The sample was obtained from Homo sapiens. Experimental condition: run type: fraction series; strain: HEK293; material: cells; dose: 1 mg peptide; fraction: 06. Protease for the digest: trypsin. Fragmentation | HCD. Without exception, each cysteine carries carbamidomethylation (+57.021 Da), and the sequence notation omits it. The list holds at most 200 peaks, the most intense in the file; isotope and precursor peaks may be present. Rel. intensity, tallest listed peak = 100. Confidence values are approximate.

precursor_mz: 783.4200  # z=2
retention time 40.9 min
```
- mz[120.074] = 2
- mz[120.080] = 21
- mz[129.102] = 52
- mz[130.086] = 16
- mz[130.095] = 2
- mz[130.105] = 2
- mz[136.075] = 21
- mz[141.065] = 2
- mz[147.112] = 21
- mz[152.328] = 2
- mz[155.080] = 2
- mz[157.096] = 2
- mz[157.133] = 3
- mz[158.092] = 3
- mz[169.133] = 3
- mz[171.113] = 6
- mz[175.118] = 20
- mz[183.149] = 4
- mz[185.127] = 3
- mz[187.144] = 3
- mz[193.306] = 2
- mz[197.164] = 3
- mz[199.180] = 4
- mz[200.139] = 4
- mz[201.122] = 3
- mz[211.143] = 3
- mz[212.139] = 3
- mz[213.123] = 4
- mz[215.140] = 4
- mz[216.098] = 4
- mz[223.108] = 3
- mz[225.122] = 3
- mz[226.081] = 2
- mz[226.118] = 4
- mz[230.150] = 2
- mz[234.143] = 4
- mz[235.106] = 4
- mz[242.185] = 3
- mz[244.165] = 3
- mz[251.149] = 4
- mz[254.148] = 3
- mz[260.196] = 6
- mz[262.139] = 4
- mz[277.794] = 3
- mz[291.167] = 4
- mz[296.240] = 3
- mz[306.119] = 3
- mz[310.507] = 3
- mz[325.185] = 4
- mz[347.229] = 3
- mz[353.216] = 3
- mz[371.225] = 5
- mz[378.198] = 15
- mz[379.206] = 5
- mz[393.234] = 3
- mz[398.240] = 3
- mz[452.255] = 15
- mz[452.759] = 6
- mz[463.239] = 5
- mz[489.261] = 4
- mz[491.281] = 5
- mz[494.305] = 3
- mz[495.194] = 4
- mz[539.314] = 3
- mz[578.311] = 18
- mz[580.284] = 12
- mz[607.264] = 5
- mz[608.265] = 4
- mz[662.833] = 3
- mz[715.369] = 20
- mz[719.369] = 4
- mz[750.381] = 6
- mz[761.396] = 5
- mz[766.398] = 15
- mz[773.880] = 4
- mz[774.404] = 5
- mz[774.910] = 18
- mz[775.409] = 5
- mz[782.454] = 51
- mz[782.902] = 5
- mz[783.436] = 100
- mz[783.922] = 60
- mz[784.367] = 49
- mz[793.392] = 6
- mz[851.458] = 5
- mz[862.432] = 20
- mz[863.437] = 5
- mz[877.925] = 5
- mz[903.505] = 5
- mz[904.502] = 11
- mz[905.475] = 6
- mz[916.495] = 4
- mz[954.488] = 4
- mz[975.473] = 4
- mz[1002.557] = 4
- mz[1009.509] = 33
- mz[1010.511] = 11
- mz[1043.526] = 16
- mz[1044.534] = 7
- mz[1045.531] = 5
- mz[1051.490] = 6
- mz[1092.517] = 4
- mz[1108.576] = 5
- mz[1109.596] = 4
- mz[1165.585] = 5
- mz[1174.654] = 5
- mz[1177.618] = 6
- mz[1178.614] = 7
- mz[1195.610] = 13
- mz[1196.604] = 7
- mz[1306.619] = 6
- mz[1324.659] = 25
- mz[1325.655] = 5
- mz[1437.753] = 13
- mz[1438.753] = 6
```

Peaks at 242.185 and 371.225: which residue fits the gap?
Observed 129.040, residue mass 129.043, matched to glutamate (E).

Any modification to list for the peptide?
No.

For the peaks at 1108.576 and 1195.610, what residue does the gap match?
The gap amounts to 87.034; the matching residue is serine (S) at residue mass 87.032.

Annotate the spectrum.
147.112 (y1 +K), 234.143 (y2 +S), 291.167 (y3 +G), 378.198 (y4 +S), 491.281 (y5 +L), 578.311 (y6 +S), 715.369 (y7 +H), 862.432 (y8 +F), 1009.509 (y9 +F), 1108.576 (y10 +V), 1195.610 (y11 +S), 1324.659 (y12 +E), 662.833 (y12(2+)), 1437.753 (y13 +L), 719.369 (y13(2+)), 242.185 (b2 +KL), 371.225 (b3 +E), 851.458 (b7), 129.102 (y1-18), 130.086 (y1-17), 1306.619 (y12-18), 353.216 (b3-18), 539.314 (b5-18), 774.404 (parent-18(2+)), 774.910 (parent-17(2+)), 201.122 (internal-SL), 120.080 (imm(F)), 130.105 (y1-18+i), 775.409 (parent-17(2+)+i), 863.437 (y8+i), 1010.511 (y9+i), 1196.604 (y11+i), 1325.655 (y12+i), 1438.753 (y13+i)

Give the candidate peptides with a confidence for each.
KLESVFFHSLSGSK (confidence 99%)

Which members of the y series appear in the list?
y1, y2, y3, y4, y5, y6, y7, y8, y9, y10, y11, y12 and y13.

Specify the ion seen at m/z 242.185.
That peak, m/z 242.185, is b2: the first 2 residues (KL), charge 1+.

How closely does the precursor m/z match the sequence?
The mass error is +0.3 ppm, as the calculated m/z is 783.4197.